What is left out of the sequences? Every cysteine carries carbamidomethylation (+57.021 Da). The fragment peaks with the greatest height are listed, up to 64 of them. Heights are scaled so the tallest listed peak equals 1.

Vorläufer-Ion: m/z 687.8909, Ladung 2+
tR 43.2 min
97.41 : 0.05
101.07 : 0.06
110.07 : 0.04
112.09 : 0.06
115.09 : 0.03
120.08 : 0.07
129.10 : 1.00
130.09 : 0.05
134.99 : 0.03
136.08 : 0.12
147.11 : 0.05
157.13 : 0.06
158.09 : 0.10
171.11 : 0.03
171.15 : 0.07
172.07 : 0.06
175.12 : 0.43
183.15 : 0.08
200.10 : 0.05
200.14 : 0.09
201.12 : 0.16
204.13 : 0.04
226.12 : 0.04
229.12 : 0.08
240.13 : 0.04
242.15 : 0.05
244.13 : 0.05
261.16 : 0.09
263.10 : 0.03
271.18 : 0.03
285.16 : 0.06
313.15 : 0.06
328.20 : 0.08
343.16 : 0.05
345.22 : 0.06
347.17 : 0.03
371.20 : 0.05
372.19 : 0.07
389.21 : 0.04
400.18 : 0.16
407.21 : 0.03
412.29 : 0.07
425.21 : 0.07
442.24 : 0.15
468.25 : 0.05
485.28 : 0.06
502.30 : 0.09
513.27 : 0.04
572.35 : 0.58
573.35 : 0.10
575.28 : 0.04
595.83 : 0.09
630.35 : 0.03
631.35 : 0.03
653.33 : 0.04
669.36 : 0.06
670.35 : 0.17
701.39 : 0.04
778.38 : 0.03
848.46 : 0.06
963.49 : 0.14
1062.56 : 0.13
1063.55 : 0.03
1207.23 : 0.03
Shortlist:
1) LAKVDFAQLQNK, firm, 99%
Formula: C62H103N17O18 | Precursor error: +0.4 ppm | Share of listed intensity explained: 40% | Backbone bonds with an ion: 11 of 11 | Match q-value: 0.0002 | Observed mass: 1373.767 Da | Order not fixed by the main ion series: none
Fragment assignments: 101.07 Imm-Q | 120.08 Imm-F | 129.10 y1-H2O | 130.09 y1-NH3 | 147.11 y1 | 157.13 a2 | 244.13 y2-NH3 | 261.16 y2 | 347.17 int FAQ | 371.20 y3-H2O | 372.19 y3-NH3 | 389.21 y3 | 412.29 b4 | 485.28 y4-NH3 | 502.30 y4 | 595.83 y10^2 | 630.35 y5 | 631.35 y11^2 | 701.39 y6 | 848.46 y7 | 963.49 y8 | 1062.56 y9

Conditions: Protease: trypsin. Spectra were recorded on Q Exactive using HCD fragmentation.